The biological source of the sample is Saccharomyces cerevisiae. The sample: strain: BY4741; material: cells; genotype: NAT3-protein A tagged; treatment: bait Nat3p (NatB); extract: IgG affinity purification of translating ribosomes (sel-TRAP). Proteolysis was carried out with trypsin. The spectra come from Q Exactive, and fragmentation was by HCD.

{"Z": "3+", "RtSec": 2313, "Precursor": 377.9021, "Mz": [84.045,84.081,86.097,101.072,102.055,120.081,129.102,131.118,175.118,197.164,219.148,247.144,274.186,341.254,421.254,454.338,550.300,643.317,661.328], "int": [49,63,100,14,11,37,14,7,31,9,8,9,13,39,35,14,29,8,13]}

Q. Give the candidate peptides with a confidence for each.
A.
1. KVILQEFVR [99%]

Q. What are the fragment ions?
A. y1 (175.118); y2 (274.186); y3 (421.254); y4 (550.300); b3 (341.254); b4 (454.338); y5-NH3 (661.328); internal FV-CO (219.148); internal FV (247.144); immonium E-H2O (84.045); immonium K-NH3 (84.081); immonium L/I (86.097); immonium Q (101.072); immonium E (102.055); immonium F (120.081)